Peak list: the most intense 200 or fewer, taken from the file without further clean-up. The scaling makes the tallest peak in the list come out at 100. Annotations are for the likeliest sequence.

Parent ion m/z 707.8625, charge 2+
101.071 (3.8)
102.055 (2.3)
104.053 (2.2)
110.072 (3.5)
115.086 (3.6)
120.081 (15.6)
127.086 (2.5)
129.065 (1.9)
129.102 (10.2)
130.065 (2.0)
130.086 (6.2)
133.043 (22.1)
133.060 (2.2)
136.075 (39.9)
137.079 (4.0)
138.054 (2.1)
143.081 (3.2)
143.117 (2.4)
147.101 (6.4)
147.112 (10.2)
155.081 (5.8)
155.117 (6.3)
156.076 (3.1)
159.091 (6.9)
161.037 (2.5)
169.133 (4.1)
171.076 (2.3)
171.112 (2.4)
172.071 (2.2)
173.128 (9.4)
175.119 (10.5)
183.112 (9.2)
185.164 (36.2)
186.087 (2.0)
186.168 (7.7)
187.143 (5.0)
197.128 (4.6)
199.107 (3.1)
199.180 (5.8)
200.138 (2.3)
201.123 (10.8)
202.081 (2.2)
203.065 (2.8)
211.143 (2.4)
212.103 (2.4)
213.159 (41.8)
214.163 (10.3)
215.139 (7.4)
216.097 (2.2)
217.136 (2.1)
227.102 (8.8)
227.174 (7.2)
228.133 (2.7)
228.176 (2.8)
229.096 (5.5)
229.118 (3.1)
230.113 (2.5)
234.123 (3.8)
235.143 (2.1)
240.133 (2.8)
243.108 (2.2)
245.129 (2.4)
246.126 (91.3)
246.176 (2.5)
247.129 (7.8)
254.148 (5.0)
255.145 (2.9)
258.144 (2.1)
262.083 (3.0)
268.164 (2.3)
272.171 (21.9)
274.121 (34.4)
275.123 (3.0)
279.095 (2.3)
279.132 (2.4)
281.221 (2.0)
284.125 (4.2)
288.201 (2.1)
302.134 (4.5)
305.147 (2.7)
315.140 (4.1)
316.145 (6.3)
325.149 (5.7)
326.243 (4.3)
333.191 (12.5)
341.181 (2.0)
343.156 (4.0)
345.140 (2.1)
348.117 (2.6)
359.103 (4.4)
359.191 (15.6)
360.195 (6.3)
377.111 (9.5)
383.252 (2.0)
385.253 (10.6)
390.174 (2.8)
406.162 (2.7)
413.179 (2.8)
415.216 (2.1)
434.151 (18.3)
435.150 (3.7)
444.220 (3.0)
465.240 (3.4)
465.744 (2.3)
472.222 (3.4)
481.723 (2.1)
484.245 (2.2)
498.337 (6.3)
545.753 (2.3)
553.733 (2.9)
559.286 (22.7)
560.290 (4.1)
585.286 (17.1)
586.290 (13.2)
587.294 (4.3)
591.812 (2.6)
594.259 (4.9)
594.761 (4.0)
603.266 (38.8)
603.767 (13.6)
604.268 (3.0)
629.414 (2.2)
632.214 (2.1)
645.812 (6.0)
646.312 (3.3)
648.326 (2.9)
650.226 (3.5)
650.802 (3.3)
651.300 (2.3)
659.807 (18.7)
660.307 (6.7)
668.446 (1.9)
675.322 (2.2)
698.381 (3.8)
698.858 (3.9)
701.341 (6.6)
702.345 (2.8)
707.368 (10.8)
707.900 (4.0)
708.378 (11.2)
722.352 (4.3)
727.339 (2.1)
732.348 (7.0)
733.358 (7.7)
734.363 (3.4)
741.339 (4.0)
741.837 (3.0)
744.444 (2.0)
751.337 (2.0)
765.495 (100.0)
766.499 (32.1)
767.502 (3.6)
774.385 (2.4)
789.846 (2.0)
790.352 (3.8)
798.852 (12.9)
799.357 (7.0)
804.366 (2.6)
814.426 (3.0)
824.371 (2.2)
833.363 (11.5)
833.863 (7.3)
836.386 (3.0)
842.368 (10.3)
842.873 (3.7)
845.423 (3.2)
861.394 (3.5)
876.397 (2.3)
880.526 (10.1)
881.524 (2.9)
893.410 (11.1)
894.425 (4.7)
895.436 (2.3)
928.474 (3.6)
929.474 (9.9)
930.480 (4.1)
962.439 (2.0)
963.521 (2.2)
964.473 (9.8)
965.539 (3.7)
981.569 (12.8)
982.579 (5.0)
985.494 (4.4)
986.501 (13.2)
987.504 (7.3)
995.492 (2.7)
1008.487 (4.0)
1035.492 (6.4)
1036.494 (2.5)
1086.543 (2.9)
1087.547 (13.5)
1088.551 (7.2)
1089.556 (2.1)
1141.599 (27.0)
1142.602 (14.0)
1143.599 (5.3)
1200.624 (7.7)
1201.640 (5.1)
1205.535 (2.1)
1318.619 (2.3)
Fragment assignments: y1 +R at 175.119; y2 +P at 272.171; y3 +L at 385.253; y4 +L at 498.337; y6 +GL at 668.446; y7 +P at 765.495; y7++ at 383.252; y8 +D at 880.526; y9 +T at 981.569; y10 +C(cam) at 1141.599; b2 +C(cam)L at 274.121; b3 +C(cam) at 434.151; b5 +TD at 650.226; y2-NH3 at 255.145; b5-H2O at 632.214; a1 at 133.043; a2 at 246.126; parent-H2O++ at 698.858; internal-PGL at 268.164; internal-C(cam)TD-H2O at 359.103; internal-C(cam)TD at 377.111; a2 isotope at 247.129; b2 isotope at 275.123; b3 isotope at 435.150; y7 isotope at 766.499; y7 2nd isotope at 767.502; y8 isotope at 881.524; y9 isotope at 982.579; y10 isotope at 1142.602; y10 2nd isotope at 1143.599
Best candidate: C(cam)LC(cam)TDPGLLLPR
P(correct): 0.99
Monoisotopic mass: 1413.7108 Da
Precursor error: -0.3 ppm
Backbone bonds with an ion: 9 of 11
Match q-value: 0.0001
Likely also present: VGGTNHSHATQDLYDSIAAGNYPEWK, 4+, precursor 708.58. Ions: y1 at 147.112; y2 at 333.191; y4 at 559.286; y5 at 722.352; b8 at 790.352; y6 at 836.386; b9 at 861.394; y7 at 893.410; b10 at 962.439; y9 at 1035.492

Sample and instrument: The sample originates from Arabidopsis thaliana. Recorded for this sample: material: anthers; time: flower stage 12-15; genotype: QQS overexpression (35S:QQS-GFP); extract: anti-GFP immunoprecipitation. For digestion, trypsin was used. Peptides were fragmented with HCD and the spectra were recorded on LTQ.